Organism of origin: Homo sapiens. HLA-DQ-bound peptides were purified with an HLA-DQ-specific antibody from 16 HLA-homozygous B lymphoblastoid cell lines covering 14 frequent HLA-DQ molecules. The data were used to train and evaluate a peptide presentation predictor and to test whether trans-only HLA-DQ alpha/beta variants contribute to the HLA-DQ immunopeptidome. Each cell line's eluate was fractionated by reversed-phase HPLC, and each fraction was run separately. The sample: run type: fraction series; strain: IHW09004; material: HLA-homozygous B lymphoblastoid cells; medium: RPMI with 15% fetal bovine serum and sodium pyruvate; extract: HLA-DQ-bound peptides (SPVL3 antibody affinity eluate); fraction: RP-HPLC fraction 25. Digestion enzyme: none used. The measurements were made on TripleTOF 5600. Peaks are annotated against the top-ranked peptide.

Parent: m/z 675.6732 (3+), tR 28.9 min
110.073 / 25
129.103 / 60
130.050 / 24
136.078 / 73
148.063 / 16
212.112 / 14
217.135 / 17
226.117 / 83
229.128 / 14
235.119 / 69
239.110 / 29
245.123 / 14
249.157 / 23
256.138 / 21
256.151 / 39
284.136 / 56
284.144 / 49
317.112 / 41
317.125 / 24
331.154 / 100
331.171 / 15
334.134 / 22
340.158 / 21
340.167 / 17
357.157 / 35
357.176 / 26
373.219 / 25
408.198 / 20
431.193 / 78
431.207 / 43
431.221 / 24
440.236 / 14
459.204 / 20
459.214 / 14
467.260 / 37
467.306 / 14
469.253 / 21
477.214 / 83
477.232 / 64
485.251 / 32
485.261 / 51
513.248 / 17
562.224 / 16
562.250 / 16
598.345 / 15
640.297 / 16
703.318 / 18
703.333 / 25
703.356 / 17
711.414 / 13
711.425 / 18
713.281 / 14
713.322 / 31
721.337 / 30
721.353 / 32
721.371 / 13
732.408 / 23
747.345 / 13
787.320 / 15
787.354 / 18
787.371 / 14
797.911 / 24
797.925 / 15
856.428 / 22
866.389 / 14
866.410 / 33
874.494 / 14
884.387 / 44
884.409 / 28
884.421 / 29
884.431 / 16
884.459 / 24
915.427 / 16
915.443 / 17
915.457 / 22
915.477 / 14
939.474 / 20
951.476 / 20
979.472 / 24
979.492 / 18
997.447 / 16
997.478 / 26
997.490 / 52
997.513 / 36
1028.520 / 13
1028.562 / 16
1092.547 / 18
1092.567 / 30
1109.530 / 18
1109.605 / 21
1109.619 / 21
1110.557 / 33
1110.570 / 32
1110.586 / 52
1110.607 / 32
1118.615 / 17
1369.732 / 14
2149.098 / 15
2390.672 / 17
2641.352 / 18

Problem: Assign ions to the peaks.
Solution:
mz,ion
148.063,y1
334.134,y2
431.193,y3
562.224,y4
787.354,y6
915.443,y7
1028.520,y8
235.119,b2
477.214,b4
239.110,b4^2+
721.337,b6
884.409,b7
997.490,b8
1110.570,b9
732.408,b12^2+
797.911,b13^2+
939.474,b15^2+
130.050,y1-18
331.154,b3-18
459.214,b4-18
703.333,b6-18
866.389,b7-18
979.472,b8-18
1092.567,b9-18
340.158,int PNQ
357.157,int PQM
485.251,int KPQM
640.297,int PQMPW
747.345,int PNQPFY
110.073,immonium H
136.078,immonium Y

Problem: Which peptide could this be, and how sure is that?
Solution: HPNQPFYILKPQMPWE
Certainty: almost certain
Competing matches: n/a

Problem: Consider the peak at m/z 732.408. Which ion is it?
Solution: m/z 732.408 is identified as b12^2+, representing the first 12 residues (HPNQPFYILKPQ), charge 2+.

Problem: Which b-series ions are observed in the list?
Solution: b2, b4, b6, b7, b8, b9, b12, b13 and b15.